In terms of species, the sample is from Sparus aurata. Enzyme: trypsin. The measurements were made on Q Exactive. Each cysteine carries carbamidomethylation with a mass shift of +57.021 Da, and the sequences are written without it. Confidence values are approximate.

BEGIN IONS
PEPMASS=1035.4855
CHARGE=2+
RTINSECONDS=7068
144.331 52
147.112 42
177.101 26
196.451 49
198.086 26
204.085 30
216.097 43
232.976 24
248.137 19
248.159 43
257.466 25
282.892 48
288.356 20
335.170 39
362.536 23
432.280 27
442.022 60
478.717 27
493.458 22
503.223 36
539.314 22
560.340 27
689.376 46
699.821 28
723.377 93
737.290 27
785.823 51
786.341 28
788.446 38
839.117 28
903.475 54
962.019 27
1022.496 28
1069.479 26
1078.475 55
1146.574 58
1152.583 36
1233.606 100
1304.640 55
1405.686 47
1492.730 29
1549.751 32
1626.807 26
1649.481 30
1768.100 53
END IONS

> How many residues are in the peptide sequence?
21 residues long.

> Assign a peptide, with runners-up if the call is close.
GTGFGTGSTASGWDVEQALTK
Match probability: 90%

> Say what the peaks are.
ion	m/z
y1	147.112
b3-H2O	198.086
b3	216.097
y2	248.159
y4	432.280
b6-H2O	503.223
y5	560.340
y6	689.376
y7	788.446
y8	903.475
y10	1146.574
y11	1233.606
y12	1304.640
y13	1405.686
y14	1492.730
y15	1549.751

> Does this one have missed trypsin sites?
Missed cleavages: none.

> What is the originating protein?
Dual E2 ubiquitin-conjugating enzyme/E3 ubiquitin-protein ligase BIRC6 (BIRC6, A0A671VE82), residues 4397 to 4417.